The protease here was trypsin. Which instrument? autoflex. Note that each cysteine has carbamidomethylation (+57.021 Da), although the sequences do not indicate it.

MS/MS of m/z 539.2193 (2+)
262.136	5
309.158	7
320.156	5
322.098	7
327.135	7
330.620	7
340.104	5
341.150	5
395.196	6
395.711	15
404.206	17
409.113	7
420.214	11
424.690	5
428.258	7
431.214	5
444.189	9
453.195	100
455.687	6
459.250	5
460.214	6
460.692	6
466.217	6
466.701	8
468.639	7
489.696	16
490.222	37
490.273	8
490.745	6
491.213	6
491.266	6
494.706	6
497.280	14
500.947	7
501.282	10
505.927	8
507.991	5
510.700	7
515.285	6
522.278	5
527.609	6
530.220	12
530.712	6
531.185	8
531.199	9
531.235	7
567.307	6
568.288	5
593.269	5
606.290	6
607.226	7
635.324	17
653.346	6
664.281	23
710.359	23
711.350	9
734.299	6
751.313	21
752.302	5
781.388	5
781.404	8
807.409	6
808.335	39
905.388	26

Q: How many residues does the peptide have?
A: Residue count: 11.

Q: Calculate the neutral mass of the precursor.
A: From (m/z − 1.00728) × 2 we get 1076.424 Da.

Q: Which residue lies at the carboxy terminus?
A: Arginine (R).

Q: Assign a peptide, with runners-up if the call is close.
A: GDPGSS(+79.97)PAGPR
Match confidence: very high, 98%

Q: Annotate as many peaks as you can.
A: 453.195 (y9^2) | 808.335 (y8) | 905.388 (y9) | 664.281 (y6) | 710.359 (y8-H3PO4) | 751.313 (y7) | 404.206 (y9-H3PO4^2) | 497.280 (y5) | 530.220 (precursor-H2O^2) | 444.189 (y9-H2O^2) | 409.113 (PGSS(+79.97) internal) | 807.409 (y9-H3PO4) | 530.712 (precursor-NH3^2)

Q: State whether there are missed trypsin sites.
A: None were missed.